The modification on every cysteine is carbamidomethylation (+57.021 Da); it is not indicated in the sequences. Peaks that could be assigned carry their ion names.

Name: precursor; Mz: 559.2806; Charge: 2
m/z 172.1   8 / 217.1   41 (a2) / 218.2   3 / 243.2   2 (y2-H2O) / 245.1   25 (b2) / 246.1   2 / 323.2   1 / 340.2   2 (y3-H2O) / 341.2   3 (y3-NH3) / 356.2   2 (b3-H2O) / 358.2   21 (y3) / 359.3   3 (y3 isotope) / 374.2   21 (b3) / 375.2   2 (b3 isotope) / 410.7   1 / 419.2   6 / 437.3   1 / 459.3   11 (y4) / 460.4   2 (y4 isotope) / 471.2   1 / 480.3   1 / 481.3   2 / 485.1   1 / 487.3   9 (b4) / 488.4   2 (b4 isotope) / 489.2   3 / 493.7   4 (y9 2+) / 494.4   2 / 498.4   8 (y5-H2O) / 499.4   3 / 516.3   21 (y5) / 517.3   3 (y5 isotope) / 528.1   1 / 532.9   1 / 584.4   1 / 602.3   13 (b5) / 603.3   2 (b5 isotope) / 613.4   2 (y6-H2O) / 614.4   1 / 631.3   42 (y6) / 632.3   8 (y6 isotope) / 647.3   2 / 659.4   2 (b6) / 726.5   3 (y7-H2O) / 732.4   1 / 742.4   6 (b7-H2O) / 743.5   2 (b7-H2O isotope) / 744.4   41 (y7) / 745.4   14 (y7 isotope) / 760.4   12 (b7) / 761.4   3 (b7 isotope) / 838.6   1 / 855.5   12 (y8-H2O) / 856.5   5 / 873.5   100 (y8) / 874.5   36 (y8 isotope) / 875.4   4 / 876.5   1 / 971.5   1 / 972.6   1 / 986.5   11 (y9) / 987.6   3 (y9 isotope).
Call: MIELDGTPNK
Probability correct: 99%
Other contenders: -
Molecular formula: C47H80N12O17S
Calculated monoisotopic mass: 1116.5485 Da
Explained intensity: 89%
Bonds covered: 7 of 9
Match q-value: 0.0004
Protein match: Enolase (eno, Q601S2)

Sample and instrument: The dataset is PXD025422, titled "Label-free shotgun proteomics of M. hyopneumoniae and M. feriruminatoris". Species listed for the study: Mesomycoplasma hyopneumoniae 232 and Mycoplasma feriruminatoris. Conditions of this sample: strain: 232; material: cells; medium: Hayflick medium without glucose with 0.5% sodium pyruvate; time: 48 h growth. Protein cleavage by trypsin. Instrument used: LTQ Orbitrap Velos. Fragmentation used: CID. Expect fragment mass errors of up to 0.5 m/z.